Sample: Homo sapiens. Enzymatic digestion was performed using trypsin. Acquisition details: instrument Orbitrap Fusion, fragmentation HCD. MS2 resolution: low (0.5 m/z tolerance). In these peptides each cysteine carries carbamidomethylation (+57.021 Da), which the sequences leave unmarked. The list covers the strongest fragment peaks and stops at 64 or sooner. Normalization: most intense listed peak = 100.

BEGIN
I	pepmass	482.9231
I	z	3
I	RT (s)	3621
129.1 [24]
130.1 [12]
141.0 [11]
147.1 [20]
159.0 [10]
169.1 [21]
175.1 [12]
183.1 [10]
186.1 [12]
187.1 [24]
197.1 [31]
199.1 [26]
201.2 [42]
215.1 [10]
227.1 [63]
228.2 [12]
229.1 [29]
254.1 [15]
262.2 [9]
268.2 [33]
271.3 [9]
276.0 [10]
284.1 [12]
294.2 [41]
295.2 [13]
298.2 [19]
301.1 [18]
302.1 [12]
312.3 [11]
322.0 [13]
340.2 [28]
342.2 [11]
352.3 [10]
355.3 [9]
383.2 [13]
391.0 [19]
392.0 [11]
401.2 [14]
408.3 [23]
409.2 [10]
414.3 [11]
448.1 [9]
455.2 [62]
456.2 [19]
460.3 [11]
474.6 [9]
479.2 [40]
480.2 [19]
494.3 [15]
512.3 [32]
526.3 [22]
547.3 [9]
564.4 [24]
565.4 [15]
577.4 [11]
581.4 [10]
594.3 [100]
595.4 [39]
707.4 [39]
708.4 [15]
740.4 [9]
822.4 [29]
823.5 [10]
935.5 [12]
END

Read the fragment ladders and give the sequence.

Since the precursor at m/z 482.9231 has charge 3+, its neutral mass is 1445.747 Da.

y-ion series, C-terminus onward, starting at 19.018 (water plus a proton):
y1 147.1: +128.1 = K/Q
y2 294.2: +147.1 = F
y3 408.3: +114.1 = N
y4 479.2: +70.9 = A
y5 594.3: +115.1 = D
y6 707.4: +113.1 = L/I
y7 822.4: +115.0 = D
y8 935.5: +113.1 = L/I
Intact peptide (MH+) less the final y ion: 511.3 = residues left unassigned

Series: b; read from: N-terminus; start: a proton (1.007):
b2 215.1: +214.1 = a gap that could be D + V, or L/I + T
b4 383.2: +168.1 = a gap that could be A + P
b5 512.3: +129.1 = E
b7 740.4: +228.1 = a gap that could be D + L/I, or E + V, or M + P, or N + N

Putting the steps together: [214.1 Da][168.1 Da]ELDLDANF(K/Q). This is not a full sequence. Mass does not tell L from I, so L stands for either.

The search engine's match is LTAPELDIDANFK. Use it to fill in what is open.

LT accounts for the 214.1 gap (calc. 214.132).
AP accounts for the 168.1 gap (calc. 168.090).
Calculated mass 1445.740 Da; observed 1445.747 Da.

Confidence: 99%
Fragment matches: y5+ 594.3 | y2+ 294.2 | y4+ 479.2 | y6+ 707.4 | y5+ isotope 595.4 | b3-H2O+ 268.2 | b5+ 512.3 | b2-H2O+ 197.1 | y7+ 822.4 | y1-H2O+ 129.1 | y3+ 408.3 | y1+ 147.1 | y6+ isotope 708.4 | b5-H2O+ 494.3 | b4+ 383.2 | y8+ 935.5 | b11++ 577.4 | y7+ isotope 823.5 | b2+ 215.1 | y10++ 581.4 | b7+ 740.4